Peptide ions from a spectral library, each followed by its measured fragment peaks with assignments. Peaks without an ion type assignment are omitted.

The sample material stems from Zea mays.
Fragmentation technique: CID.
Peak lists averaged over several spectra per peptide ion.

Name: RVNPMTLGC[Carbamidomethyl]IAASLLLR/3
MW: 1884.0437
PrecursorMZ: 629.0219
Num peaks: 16
370.215 18 b3
401.276 11 y3
598.306 21 b5
601.391 27 y5
672.430 61 y6
681.337 12 b6-H2O
699.354 29 b6
743.467 100 y7
812.432 16 b7
856.551 34 y8
869.457 27 b8
1016.580 12 y9
1029.482 22 b9
1073.599 9 y10
1074.611 12 y10 isotope
1142.559 9 b10
Confidence: confident, 99%

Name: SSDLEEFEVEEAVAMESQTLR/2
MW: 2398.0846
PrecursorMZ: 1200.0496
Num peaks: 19
604.333 69 y5
661.261 54 b6
733.376 69 y6
864.414 54 y7
865.407 29 y7 isotope
919.344 13 b8-H2O
935.451 100 y8
937.371 30 b8
1018.432 10 b9-H2O
1034.516 37 y9
1036.450 29 b9
1105.558 21 y10
1165.486 14 b10
1191.042 25 prec-H2O++
1234.609 14 y11
1294.553 29 b11
1365.575 25 b12
1464.627 22 b13
1591.739 11 y14
Confidence: confident, 99%